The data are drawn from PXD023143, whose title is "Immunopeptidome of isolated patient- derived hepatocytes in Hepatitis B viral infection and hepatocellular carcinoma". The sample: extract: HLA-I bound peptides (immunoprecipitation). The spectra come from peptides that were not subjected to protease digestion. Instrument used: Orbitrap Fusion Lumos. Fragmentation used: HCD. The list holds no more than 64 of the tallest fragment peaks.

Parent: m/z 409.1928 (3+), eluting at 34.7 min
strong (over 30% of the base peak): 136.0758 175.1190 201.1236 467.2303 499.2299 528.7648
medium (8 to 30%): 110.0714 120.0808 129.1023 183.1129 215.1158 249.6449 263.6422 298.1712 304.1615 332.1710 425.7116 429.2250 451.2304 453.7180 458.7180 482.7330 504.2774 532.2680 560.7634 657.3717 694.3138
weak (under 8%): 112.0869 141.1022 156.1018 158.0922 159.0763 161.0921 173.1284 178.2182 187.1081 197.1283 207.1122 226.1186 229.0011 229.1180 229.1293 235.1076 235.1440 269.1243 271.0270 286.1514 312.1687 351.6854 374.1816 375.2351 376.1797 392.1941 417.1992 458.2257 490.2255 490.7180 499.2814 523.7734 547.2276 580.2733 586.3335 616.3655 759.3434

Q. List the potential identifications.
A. DIM[+15.9949]RNEFER (almost certain, 99%)

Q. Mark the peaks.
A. Imm-R-NH3 at 112.09 | Imm-F at 120.08 | y1-NH3+ at 158.09 | y1+ at 175.12 | a2+ at 201.12 | y3++ at 226.12 | b2+ at 229.12 | y2-H2O+ at 286.15 | y2+ at 304.16 | y6-NH3++ at 417.20 | y6++ at 425.71 | y3+ at 451.23 | y7-CH4SO++ at 467.23 | y7-H2O++ at 490.23 | y7-NH3++ at 490.72 | y7++ at 499.23 | int M[+15.9949]RNE at 547.23 | y4+ at 580.27 | y5+ at 694.31

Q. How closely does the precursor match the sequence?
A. The error is +0.7 ppm relative to the theoretical m/z of 409.1925.

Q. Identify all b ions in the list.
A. b2.

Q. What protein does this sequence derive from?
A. Pre-mRNA-splicing factor SPF27 (BCAS2, O75934), residues 64 to 72.